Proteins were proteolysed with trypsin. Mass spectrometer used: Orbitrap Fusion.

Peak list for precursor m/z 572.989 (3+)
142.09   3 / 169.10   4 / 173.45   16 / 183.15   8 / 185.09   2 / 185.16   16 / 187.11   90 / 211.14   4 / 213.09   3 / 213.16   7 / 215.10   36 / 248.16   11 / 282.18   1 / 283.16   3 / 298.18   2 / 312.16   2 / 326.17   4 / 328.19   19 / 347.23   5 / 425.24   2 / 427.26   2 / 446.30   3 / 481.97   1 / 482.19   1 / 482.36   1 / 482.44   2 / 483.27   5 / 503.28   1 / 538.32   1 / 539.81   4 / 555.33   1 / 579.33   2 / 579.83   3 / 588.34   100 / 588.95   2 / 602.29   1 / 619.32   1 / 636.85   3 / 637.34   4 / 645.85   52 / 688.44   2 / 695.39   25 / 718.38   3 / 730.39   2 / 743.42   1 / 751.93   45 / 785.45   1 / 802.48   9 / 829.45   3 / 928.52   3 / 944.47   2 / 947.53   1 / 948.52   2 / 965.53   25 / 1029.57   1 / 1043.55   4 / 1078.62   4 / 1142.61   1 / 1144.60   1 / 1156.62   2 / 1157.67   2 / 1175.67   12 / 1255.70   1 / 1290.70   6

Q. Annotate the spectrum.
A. y2 +TK at 248.16, y3 +V at 347.23, y4 +V at 446.30, y6 +NK at 688.44, y7 +N at 802.48, y8 +Y at 965.53, y8^2 at 483.27, y9 +I at 1078.62, y9^2 at 539.81, y10 +P at 1175.67, y10^2 at 588.34, y11 +D at 1290.70, y11^2 at 645.85, y12^2 +V at 695.39, y13^2 +L at 751.93, b2 +DV at 215.10, b3 +L at 328.19, b4 +V at 427.26, y7-17 at 785.45, y8-18 at 947.53, y8-17 at 948.52, y10-18 at 1157.67, y10-18^2 at 579.33, y10-17^2 at 579.83, y11-18^2 at 636.85, y11-17^2 at 637.34, y13-17^2 at 743.42, a2 at 187.11, internal PI-28 at 183.15, internal DP-28 at 185.09, internal VL-28 at 185.16, internal PI at 211.14, internal DP at 213.09, internal VL at 213.16, internal VDP at 312.16, internal DPI at 326.17, internal LVDP at 425.24, internal PIYNN at 602.29, internal PIYNNK at 730.39

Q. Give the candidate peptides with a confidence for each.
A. DVLVDPIYNNKVVTK [confident]

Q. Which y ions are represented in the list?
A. y2, y3, y4, y6, y7, y8, y9, y10, y11, y12 and y13.

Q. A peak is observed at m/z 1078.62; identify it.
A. m/z 1078.62 is y9: the last 9 residues (IYNNKVVTK), charge 1+.

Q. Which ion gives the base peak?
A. The ion y10^2 accounts for m/z 588.34: the last 10 residues (PIYNNKVVTK), charge 2+.

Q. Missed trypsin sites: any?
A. Missed after K11; count 1.